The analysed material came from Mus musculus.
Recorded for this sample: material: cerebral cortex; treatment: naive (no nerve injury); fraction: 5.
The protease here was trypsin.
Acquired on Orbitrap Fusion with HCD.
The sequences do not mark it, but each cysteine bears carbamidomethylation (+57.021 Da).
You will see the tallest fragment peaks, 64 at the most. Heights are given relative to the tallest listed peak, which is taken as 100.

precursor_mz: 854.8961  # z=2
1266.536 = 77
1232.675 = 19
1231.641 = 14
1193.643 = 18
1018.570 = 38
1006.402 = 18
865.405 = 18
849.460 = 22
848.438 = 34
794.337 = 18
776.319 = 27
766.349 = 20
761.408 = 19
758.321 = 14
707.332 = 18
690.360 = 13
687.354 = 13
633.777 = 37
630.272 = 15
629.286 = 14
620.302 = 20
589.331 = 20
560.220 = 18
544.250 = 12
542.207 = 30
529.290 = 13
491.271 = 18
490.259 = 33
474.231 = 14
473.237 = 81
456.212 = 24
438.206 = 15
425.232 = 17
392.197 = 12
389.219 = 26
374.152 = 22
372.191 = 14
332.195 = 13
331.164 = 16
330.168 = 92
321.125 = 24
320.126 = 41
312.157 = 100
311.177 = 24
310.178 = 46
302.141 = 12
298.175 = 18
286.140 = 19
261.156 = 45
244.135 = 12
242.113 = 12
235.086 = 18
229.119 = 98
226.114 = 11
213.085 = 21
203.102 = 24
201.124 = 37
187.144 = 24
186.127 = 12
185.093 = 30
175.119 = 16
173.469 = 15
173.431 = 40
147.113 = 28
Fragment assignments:
ion	m/z
y1	147.113
y2	261.156
y4	473.237
y5	620.302
y6	707.332
y8	865.405
y12	1266.536
y12²⁺	633.777
b2	229.119
b3	330.168
y4-NH3	456.212
b3-H2O	312.157
a2	201.124
int. PD-CO	185.093
int. PD	213.085
int. PGS	242.113
ID: VETLPGSCGTSFPDNK (99%)
Molecular formula: C72H113N19O27S
Calculated mass: 1707.7774 Da
Precursor error: +0.1 ppm
Matched intensity: 43%
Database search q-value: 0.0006
Protein: F-box only protein 6 (Fbxo6, Q9QZN4)
Position in protein: 104-119
Measured neutral mass: 1707.778 Da
Stretches of unproven order: V1-E2, P5-C8, G9-T10, P13-D14